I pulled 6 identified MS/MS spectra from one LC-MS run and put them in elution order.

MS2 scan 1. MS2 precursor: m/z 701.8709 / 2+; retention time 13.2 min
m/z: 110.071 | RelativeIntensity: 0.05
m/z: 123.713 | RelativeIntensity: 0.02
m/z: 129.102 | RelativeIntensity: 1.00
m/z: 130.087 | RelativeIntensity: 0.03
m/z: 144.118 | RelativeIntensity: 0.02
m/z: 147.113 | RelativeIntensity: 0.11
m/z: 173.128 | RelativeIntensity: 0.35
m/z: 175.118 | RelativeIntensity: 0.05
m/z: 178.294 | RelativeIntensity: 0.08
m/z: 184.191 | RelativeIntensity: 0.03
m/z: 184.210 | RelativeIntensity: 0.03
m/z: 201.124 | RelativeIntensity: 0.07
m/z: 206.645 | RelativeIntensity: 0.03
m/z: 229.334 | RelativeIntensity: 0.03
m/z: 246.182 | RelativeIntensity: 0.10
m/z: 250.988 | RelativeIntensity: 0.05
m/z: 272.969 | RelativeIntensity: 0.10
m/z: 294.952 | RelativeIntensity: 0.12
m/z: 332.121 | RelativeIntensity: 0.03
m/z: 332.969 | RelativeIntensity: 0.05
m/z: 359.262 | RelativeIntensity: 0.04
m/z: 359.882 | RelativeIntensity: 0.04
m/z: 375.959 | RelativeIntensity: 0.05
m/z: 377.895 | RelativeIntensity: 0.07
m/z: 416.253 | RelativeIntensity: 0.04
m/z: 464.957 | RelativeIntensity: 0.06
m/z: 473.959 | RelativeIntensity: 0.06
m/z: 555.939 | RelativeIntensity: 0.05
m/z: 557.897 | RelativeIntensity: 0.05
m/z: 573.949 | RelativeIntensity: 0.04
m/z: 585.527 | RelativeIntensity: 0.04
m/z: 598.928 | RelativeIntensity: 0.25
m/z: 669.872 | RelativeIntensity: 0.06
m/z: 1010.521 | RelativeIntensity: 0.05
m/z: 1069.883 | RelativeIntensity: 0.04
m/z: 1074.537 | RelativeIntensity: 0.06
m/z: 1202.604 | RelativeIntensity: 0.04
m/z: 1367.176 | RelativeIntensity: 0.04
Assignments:
147.113 y1
246.182 y2
359.262 y3
1074.537 y9
1202.604 y10
201.124 b2
416.253 b4
129.102 y1-H2O
130.087 y1-NH3
173.128 a2
669.872 parent-CH4SO(2+)
110.071 imm H
Leading candidate: SLKSEQM[+15.9949]SHLVK
Chance of being right: 99%

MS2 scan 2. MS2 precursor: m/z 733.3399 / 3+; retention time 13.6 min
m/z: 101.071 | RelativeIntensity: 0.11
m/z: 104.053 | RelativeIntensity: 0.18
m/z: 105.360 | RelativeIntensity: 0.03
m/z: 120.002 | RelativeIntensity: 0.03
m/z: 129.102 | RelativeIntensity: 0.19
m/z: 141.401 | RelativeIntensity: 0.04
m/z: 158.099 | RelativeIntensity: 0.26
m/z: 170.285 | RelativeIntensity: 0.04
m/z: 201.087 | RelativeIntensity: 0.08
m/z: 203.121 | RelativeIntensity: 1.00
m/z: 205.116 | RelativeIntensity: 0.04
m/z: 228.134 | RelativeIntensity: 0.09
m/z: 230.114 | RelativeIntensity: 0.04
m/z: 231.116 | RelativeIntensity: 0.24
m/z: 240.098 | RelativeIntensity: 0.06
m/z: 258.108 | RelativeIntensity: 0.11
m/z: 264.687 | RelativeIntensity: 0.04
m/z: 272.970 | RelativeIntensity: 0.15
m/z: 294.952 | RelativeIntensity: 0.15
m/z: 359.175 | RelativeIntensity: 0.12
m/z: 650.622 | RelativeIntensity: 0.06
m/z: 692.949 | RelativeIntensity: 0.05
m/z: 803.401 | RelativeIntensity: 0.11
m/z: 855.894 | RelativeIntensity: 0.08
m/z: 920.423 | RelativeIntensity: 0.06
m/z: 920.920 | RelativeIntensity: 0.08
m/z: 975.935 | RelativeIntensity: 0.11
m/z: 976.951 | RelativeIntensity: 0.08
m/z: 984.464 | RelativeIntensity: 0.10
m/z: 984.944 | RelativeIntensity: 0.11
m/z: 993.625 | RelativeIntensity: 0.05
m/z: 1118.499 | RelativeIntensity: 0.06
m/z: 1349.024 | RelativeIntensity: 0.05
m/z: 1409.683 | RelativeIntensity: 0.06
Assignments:
803.401 y6
1118.499 y9
1409.683 y11
855.894 y14(2+)
920.423 y15(2+)
984.464 y16(2+)
231.116 b2
359.175 b3
129.102 y1-H2O
975.935 y16-NH3(2+)
203.121 a2
201.087 internal EA
228.134 internal VQ
230.114 internal QE-CO
240.098 internal QE-H2O
258.108 internal QE
101.071 imm Q
104.053 imm M
920.920 y15(2+)+i
Leading candidate: MVQEAETYKAEDEQQRDK
Chance of being right: 90%

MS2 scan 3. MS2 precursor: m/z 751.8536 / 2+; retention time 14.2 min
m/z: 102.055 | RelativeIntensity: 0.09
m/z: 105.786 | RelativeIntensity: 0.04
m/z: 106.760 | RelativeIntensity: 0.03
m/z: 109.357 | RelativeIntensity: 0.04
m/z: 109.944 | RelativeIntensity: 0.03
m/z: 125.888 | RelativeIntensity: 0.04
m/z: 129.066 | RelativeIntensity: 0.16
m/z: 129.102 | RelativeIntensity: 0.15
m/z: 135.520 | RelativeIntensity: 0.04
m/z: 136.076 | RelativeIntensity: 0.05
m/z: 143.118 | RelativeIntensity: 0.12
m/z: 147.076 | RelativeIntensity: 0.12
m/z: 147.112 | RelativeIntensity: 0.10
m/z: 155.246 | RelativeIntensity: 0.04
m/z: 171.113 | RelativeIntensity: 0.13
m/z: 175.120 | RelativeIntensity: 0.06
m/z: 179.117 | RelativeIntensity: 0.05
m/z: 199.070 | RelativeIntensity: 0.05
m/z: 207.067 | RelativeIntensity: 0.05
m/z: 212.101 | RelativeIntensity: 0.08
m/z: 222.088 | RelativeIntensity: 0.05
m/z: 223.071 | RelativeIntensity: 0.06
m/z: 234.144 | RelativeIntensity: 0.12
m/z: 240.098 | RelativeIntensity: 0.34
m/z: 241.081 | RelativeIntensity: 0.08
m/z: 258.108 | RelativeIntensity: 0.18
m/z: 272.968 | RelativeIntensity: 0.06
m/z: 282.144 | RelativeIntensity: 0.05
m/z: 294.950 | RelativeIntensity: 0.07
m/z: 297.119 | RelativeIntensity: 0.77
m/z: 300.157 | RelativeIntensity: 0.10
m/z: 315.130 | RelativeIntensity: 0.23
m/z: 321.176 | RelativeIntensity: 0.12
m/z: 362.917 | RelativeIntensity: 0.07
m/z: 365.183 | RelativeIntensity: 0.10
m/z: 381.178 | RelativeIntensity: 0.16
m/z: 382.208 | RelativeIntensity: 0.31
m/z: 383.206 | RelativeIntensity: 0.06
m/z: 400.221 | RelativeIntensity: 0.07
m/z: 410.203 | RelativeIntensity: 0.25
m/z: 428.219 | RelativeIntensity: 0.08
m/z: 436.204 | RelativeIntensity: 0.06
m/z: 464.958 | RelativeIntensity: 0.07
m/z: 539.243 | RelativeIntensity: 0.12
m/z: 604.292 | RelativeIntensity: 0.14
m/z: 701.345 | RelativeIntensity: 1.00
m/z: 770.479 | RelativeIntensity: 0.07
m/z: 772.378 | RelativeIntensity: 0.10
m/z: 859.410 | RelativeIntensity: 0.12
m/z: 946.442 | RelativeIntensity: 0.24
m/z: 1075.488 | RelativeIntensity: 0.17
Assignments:
147.112 y1
234.144 y2
321.176 y3
436.204 y4
604.292 y6
701.345 y7
772.378 y8
859.410 y9
946.442 y10
1075.488 y11
258.108 b2
315.130 b3
428.219 b4
129.102 y1-H2O
240.098 b2-H2O
241.081 b2-NH3
297.119 b3-H2O
410.203 b4-H2O
539.243 b5-H2O
102.055 a1
400.221 a4
143.118 internal GL-CO
171.113 internal GL
282.144 internal GLE-H2O
300.157 internal GLE
381.178 internal PPAD
Leading candidate: EQGLESSAPPADSSK
Chance of being right: 99%

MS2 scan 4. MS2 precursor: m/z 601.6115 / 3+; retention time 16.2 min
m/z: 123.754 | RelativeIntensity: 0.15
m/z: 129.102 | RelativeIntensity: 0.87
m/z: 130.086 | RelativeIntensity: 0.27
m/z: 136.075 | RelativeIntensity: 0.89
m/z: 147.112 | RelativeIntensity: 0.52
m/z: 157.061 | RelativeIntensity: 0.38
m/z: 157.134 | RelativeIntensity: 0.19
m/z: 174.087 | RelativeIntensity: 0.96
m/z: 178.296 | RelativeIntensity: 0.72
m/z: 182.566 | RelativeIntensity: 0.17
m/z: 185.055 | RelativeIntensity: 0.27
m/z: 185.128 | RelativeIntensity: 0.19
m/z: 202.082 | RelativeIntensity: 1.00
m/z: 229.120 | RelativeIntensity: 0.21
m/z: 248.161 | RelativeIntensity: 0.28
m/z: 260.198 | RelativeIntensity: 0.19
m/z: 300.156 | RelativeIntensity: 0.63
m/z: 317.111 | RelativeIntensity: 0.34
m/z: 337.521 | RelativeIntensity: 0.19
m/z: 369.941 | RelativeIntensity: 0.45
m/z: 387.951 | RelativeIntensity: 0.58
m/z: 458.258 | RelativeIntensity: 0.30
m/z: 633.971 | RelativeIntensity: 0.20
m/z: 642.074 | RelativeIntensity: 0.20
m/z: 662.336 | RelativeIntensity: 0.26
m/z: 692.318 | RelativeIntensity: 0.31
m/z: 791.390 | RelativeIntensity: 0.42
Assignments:
147.112 y1
248.161 y2
662.336 y12(2+)
202.082 b2
317.111 b3
129.102 y1-H2O
130.086 y1-NH3
185.055 b2-NH3
174.087 a2
136.075 imm Y
Leading candidate: NSDYASATREEIM[+15.9949]ATK
Chance of being right: 90%

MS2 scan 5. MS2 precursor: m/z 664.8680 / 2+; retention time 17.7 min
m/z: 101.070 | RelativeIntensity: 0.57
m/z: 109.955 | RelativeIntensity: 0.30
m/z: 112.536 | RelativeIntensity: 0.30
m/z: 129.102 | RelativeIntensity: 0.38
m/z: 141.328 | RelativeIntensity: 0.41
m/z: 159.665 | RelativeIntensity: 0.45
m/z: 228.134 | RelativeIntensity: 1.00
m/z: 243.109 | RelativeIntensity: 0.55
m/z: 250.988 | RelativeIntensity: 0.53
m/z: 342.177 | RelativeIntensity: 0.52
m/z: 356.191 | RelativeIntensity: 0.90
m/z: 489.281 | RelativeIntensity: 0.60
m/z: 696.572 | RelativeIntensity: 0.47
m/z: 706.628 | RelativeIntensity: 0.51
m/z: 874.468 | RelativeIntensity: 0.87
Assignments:
489.281 y4
874.468 y8
228.134 b2
356.191 b3
243.109 internal NQ
342.177 internal NQV
101.070 imm Q
Leading candidate: INQVSQAVLSNR
Chance of being right: 90%

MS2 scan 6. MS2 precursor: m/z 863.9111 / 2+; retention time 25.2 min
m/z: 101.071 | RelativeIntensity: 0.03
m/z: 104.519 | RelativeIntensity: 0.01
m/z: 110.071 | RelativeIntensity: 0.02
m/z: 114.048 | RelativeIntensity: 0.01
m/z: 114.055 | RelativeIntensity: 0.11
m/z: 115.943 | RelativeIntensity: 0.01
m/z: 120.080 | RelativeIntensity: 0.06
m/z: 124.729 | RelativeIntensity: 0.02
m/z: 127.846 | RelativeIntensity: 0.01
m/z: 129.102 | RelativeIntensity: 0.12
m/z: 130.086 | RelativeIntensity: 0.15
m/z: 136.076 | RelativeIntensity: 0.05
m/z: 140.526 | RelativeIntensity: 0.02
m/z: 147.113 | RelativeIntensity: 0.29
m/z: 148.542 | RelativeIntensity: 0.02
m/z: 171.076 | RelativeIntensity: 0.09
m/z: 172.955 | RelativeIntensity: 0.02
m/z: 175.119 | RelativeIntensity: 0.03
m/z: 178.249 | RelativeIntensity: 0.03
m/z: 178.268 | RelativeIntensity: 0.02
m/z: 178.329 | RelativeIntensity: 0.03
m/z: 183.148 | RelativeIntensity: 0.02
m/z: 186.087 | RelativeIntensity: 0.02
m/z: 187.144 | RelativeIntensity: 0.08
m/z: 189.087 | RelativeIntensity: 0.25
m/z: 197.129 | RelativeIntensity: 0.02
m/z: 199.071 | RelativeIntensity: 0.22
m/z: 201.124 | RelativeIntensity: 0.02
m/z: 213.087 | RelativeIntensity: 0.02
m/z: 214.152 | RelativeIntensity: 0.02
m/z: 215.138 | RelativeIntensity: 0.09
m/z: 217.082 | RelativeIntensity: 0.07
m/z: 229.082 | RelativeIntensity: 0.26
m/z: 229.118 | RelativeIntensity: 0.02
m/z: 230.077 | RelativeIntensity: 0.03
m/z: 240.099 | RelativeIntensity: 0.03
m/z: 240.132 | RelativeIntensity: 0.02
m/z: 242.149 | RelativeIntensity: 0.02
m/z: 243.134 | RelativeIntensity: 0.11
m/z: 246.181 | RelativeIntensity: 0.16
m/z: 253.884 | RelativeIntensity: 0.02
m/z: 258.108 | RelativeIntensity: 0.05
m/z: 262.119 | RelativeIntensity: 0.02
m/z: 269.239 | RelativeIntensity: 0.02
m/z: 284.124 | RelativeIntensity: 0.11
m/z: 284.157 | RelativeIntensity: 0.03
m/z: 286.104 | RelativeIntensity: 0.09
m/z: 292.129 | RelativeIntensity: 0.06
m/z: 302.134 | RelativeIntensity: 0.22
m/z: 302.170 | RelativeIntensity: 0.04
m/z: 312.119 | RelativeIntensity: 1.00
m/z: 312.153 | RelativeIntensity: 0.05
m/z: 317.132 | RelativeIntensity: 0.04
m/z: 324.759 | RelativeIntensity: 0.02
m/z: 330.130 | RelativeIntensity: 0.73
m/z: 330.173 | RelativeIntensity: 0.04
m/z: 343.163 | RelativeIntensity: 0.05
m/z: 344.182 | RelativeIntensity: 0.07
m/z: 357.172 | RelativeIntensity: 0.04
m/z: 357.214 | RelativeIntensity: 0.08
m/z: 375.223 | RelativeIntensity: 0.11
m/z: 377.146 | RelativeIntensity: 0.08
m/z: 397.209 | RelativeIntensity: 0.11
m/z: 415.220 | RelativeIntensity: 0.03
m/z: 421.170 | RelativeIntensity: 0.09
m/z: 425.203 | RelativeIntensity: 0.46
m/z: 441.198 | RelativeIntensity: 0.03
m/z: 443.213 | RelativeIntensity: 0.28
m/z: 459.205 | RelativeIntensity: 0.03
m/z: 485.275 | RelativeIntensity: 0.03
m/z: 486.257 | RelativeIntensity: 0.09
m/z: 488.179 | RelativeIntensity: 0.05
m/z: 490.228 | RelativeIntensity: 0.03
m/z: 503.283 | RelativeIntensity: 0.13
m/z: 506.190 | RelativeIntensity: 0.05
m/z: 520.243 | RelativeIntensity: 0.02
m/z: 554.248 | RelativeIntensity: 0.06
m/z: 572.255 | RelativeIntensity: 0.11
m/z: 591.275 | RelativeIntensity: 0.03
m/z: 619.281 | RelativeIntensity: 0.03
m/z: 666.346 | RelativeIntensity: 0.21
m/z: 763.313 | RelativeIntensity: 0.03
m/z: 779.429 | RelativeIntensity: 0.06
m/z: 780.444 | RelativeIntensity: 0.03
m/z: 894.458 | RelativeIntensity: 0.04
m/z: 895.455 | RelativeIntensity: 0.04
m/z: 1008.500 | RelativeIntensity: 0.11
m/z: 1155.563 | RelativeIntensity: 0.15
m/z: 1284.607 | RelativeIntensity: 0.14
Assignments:
147.113 y1
246.181 y2
375.223 y3
503.283 y4
666.346 y5
779.429 y6
894.458 y7
1008.500 y8
1155.563 y9
1284.607 y10
114.055 b1
229.082 b2
330.130 b3
443.213 b4
572.255 b5
129.102 y1-H2O
130.086 y1-NH3
357.214 y3-H2O
485.275 y4-H2O
486.257 y4-NH3
312.119 b3-H2O
425.203 b4-H2O
554.248 b5-H2O
302.134 a3
415.220 a4
187.144 internal TL-CO
189.087 internal DT-CO
197.129 internal TL-H2O
199.071 internal DT-H2O
201.124 internal DI-CO
215.138 internal TL
217.082 internal DT
229.118 internal DI
230.077 internal ND
240.099 internal QE-H2O
243.134 internal LE
258.108 internal QE
262.119 internal FN
292.129 internal YQ
343.163 internal NDI
344.182 internal TLE
377.146 internal FND
421.170 internal YQE
459.205 internal DTLE
490.228 internal FNDI
506.190 internal EFND
520.243 internal DIYQ
101.071 imm Q
120.080 imm F
136.076 imm Y
895.455 y7+i
Leading candidate: [+42.0106]-ADTLEFNDIYQEVK
Chance of being right: 99%

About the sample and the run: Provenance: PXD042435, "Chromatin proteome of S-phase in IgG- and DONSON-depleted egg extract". The biological material was derived from Xenopus laevis. Replicating chromatin from Xenopus laevis egg extract was isolated in mid S-phase to test the role of DONSON in DNA replication. Extract was immunodepleted with control IgG or DONSON antibodies, and the chromatin proteome was analysed by mass spectrometry after gel fractionation. Recorded for this sample: material: egg extract replicating chromatin; fraction: band 07. The digest was prepared with trypsin. The measurements were made on Orbitrap Fusion Lumos.